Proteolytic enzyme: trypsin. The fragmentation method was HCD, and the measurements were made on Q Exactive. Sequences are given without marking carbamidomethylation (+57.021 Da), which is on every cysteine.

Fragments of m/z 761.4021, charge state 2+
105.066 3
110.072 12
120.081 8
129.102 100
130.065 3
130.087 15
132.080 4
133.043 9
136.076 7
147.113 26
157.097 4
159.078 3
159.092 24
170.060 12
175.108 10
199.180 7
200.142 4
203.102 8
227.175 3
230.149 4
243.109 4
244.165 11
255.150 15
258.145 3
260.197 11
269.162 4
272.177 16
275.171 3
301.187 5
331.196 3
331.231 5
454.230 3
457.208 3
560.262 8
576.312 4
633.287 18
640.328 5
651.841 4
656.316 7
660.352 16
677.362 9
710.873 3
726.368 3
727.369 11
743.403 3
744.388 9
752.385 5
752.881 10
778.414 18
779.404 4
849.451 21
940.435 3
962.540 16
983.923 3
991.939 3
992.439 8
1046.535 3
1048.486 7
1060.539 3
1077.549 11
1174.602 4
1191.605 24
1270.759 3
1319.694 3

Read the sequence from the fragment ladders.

With m/z 761.4021 and charge 2+, the precursor has a neutral mass of 1520.790 Da.

Here is the y series, read from the C-terminus and starting from water plus a proton (19.018):
y1 147.113: +128.095 = K
y2 260.197: +113.084 = L/I
y3 331.231: +71.034 = A
y5 576.312: +245.081 = a gap consistent with M + N
y6 677.362: +101.050 = T
y7 778.414: +101.052 = T
y8 849.451: +71.037 = A
y9 962.540: +113.089 = L/I
y10 1077.549: +115.009 = D
y11 1191.605: +114.056 = N
y12 1319.694: +128.089 = K
Remaining mass between the last y ion and MH+: 202.10 = a mass that would fit T + T

Starting from a proton (1.007), the b series reads from the N-terminus:
b2 203.102: +202.095 = a gap consistent with A + M, or T + T
b3 331.196: +128.094 = K
b5 560.262: +229.066 = a gap consistent with D + N
b7 744.388: +184.126 = a gap consistent with A + L/I

Reading, N- to C-terminus: {202.095}KNDLATT{245.081}ALK (unresolved stretches are given as masses). I and L are not distinguished.

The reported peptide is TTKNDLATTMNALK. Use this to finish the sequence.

Gap 202.095 -> TT (202.095)
Gap 245.081 -> MN (245.083)
Total: 1520.787 Da calculated, 1520.790 Da from the precursor.

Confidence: confident, 99%
Assigned peaks: y1 = 147.113, y2 = 260.197, y3 = 331.231, y5 = 576.312, y6 = 677.362, y7 = 778.414, y8 = 849.451, y9 = 962.540, y10 = 1077.549, y11 = 1191.605, y12 = 1319.694, y12^2+ = 660.352, y13^2+ = 710.873, b2 = 203.102, b3 = 331.196, b5 = 560.262, b7 = 744.388, y1-H2O = 129.102, y1-NH3 = 130.087, y10-NH3 = 1060.539, y12-NH3^2+ = 651.841, b6-NH3 = 656.316, b7-H2O = 726.368, b7-NH3 = 727.369, a2 = 175.108, precursor-H2O^2+ = 752.385, precursor-NH3^2+ = 752.881, int(TK) = 230.149